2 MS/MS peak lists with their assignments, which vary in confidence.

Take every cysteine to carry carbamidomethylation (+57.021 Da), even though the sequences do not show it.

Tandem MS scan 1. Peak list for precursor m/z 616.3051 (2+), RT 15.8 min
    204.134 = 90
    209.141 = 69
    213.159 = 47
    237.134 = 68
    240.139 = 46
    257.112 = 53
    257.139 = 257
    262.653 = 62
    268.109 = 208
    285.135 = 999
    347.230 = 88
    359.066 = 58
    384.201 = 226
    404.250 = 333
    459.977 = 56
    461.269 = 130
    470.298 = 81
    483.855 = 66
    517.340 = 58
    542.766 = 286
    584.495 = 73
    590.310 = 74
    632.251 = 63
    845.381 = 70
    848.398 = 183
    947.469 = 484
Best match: FHVEEEGK(lac)GK (70%)
Measured neutral mass: 1230.596 Da
Peak annotations:
285.14  b2
947.47  y8
404.25  y3
542.77  y9²⁺
257.14  a2
384.20  b3
848.40  y7
461.27  y4
204.13  y2
590.31  y5
209.14  HV-CO internal
237.13  HV internal

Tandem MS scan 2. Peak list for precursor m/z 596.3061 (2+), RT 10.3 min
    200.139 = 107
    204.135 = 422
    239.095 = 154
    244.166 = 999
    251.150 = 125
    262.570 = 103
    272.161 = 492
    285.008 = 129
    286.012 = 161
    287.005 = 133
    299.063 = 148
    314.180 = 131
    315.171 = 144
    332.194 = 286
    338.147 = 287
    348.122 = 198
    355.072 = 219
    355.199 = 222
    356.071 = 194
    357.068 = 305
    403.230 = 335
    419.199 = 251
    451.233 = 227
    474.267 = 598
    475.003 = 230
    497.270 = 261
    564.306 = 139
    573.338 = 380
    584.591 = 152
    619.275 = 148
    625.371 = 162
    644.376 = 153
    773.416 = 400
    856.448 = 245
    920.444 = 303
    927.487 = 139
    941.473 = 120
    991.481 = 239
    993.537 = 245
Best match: K(lac)AM(ox)EAVAAQGK (75%)
Measured neutral mass: 1190.598 Da
Peak annotations:
244.17  a2
474.27  y5
272.16  b2
204.14  y2
773.42  y8
573.34  y6
403.23  y4
920.44  y9
332.19  y3
419.20  b3
856.45  y9-CH4SO
991.48  y10
355.20  b3-CH4SO
348.12  AM(ox)E internal
644.38  y7
619.28  b5
315.17  y3-NH3
564.31  precursor-CH4SO²⁺
927.49  y10-CH4SO
314.18  y7-NH3²⁺

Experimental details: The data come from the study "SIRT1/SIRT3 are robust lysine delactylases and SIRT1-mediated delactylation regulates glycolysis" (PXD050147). The sample is from Homo sapiens. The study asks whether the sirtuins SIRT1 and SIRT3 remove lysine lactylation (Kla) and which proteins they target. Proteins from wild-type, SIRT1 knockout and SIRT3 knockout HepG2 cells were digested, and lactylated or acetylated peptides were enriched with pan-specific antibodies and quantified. Experimental condition: strain: HepG2; material: cells; health: hepatoblastoma; genotype: SIRT1 knockout; extract: lysine lactylation peptide enrichment (pan anti-Kla). Proteolysis: trypsin. Fragment spectra were generated by HCD and measured on Q Exactive HF.